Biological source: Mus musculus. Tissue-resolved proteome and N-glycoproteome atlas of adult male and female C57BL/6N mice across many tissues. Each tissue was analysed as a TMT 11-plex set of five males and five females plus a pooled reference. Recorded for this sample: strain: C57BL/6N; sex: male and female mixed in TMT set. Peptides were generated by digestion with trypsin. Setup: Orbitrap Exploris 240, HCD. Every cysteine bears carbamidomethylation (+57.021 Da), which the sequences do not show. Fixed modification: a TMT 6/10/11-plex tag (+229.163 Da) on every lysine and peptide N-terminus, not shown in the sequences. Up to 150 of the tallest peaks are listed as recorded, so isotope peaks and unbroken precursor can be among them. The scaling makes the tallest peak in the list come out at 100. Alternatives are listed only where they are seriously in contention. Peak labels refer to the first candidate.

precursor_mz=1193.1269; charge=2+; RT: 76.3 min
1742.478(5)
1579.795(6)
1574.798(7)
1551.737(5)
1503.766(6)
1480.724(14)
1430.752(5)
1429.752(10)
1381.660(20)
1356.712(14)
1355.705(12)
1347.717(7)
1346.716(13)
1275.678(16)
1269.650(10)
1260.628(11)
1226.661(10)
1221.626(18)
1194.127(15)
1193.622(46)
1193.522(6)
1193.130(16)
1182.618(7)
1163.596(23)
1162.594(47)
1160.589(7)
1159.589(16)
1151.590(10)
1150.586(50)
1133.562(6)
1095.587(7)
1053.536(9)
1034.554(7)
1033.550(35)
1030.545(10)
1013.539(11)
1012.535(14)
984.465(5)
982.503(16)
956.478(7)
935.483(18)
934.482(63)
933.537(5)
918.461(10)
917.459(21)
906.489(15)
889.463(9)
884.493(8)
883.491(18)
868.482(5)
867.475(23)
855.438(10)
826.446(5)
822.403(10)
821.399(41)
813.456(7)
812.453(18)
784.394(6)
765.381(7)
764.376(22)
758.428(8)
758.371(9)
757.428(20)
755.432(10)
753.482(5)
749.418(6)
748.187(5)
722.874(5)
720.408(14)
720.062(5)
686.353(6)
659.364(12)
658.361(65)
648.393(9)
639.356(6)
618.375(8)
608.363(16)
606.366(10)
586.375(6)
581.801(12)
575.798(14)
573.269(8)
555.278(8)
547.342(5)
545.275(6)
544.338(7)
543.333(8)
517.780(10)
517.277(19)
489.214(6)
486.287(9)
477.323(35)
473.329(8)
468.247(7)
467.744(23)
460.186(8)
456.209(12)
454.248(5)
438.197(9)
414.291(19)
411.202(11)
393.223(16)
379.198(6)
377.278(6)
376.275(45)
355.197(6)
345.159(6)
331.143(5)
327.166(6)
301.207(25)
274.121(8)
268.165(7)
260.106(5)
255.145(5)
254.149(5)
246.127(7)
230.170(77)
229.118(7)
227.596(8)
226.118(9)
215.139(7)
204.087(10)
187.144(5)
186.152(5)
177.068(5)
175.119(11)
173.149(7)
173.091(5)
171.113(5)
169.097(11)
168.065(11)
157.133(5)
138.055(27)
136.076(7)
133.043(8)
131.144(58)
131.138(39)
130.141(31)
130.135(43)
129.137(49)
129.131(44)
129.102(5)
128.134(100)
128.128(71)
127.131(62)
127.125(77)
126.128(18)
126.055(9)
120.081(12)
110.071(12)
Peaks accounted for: 120.08 imm. F, 126.13 reporter, 127.13 reporter, 127.13 reporter, 128.13 reporter, 128.13 reporter, 129.13 reporter, 129.14 reporter, 130.14 reporter, 130.14 reporter, 131.14 reporter, 131.14 reporter, 133.04 imm. C(cam), 230.17 tag ion, 301.21 b1, 376.28 y1, 377.28 y1 13C, 414.29 b2, 477.32 y2, 543.33 b3, 608.36 y3, 658.36 b4, 659.36 b4 13C, 755.43 y4, 757.43 b5, 758.43 b5 13C, 812.45 y5, 813.46 y5 13C, 855.44 y13-18^2+, 883.49 y6, 884.49 y6 13C, 889.46 a6, 917.46 b6, 918.46 b6 13C, 1012.54 y7, 1013.54 y7 13C, 1030.55 b7, 1159.59 b8, 1160.59 b8 13C, 1193.13 precursor^2+, 1226.66 y9, 1260.63 b9, 1355.71 y10, 1356.71 y10 13C
Leading candidate: ALEDVCIETIEAGFMTK (99%)
Monoisotopic mass: 2384.2373 Da
Error: +0.8 ppm
Share of listed intensity explained: 50%
Cleavages seen: 16 of 16
Residues whose order the peaks leave open: none